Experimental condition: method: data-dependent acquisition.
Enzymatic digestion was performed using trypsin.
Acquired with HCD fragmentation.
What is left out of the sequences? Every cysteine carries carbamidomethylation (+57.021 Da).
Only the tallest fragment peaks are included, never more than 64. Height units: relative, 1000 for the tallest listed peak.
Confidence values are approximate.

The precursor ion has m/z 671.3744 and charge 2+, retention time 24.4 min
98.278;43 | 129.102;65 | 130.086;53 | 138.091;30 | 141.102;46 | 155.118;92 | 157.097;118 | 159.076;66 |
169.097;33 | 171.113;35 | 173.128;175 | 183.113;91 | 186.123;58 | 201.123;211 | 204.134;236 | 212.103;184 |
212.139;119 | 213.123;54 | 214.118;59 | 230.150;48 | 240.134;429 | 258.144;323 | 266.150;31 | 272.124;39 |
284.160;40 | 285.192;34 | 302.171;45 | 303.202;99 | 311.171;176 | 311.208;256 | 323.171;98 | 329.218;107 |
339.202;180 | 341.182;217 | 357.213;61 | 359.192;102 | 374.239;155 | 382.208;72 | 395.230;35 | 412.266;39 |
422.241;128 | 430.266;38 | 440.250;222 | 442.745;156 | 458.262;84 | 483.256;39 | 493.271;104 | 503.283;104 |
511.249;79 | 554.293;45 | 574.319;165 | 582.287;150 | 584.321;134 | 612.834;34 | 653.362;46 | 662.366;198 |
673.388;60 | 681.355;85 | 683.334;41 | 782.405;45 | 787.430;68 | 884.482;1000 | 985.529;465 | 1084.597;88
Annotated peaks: nothing assigned
Sequence: no peptide assigned